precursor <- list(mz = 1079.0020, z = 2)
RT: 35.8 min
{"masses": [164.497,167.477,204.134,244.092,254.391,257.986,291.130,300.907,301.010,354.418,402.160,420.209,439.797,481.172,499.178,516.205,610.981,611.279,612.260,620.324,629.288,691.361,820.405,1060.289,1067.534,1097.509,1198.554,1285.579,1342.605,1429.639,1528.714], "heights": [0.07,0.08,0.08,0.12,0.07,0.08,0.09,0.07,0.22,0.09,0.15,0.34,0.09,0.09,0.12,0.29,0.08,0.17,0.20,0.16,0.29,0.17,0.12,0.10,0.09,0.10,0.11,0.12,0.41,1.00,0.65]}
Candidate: SADQNIVSGSTNYEAK(lac)SEGK
Conf.: high, 90%
Not ruled out: none in contention
Mods: lactylation on K16; Monoisotopic mass: 2155.9869 Da; Explained intensity: 79%; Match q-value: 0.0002; Protein: Apolipophorins (LOC113210405, A0A9C6UD72); Protein positions: 2006-2025; Measured neutral mass: 2155.989 Da
Assigned peaks: 204.134 [y2], 244.092 [internal DQ], 402.160 [b4], 420.209 [y4], 499.178 [b5-NH3], 516.205 [b5], 611.279 [b6-H2O], 612.260 [b6-NH3], 620.324 [y5], 629.288 [b6], 691.361 [y6], 820.405 [y7], 1097.509 [y9], 1198.554 [y10], 1285.579 [y11], 1342.605 [y12], 1429.639 [y13], 1528.714 [y14]

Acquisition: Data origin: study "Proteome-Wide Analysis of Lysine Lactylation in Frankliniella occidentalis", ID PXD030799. The sample was prepared from Frankliniella sp. BIOUG14947-G11. Recorded for this sample: material: whole insect; extract: anti-lactyllysine immunoaffinity enrichment. Proteins were digested with trypsin. Spectra were recorded on Q Exactive HF using HCD fragmentation.